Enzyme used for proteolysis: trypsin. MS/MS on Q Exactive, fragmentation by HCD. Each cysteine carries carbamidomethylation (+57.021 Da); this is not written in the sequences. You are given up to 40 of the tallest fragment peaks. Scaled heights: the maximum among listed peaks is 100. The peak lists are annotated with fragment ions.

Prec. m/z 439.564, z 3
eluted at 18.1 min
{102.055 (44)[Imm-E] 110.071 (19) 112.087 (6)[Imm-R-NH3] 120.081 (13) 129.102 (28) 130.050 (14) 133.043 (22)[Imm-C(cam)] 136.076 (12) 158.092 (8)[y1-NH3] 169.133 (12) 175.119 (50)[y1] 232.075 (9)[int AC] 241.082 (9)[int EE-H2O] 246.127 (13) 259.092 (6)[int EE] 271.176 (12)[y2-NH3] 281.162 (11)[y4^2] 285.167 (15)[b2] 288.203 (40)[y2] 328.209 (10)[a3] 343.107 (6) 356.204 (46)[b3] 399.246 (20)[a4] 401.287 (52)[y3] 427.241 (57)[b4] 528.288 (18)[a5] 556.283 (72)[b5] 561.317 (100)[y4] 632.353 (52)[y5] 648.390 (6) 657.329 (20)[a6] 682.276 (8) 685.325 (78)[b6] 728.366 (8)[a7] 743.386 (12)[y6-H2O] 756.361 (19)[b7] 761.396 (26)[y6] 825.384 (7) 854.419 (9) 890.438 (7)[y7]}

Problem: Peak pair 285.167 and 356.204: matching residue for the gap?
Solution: A difference of 71.037 is observed; it matches alanine (A), residue mass 71.037.

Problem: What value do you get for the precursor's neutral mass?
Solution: First m/z − 1.00728, then × 3: 1315.670 Da.

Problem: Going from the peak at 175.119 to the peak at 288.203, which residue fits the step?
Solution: The difference is 113.084, which corresponds to leucine or isoleucine (L/I), residue mass 113.084.

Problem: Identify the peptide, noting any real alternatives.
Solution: RQAAEEACILR (confident)

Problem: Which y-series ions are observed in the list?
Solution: y1, y2, y3, y4, y5, y6 and y7.

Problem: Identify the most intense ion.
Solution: m/z 561.317, ion y4, the last 4 residues (CILR), charge 1+.